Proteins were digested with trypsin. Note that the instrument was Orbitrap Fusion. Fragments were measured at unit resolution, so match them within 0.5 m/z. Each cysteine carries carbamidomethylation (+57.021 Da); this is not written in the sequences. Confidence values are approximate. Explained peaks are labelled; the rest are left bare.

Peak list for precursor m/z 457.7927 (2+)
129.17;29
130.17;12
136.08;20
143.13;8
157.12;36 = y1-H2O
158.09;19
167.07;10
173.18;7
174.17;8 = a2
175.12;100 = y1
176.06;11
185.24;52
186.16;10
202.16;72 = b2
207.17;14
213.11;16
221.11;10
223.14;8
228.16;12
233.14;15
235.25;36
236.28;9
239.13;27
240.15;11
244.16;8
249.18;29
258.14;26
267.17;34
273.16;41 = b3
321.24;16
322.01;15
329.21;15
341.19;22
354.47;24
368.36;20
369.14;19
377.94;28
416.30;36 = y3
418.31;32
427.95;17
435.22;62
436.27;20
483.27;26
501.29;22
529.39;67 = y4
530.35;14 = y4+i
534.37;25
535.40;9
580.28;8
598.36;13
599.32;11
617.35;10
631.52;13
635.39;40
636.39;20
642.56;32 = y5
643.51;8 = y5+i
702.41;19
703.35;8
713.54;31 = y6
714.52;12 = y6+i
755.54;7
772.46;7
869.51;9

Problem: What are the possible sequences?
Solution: SNALILKR 0.99

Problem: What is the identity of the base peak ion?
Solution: m/z 175.12 is due to y1, that is, the last residue (R), charge 1+.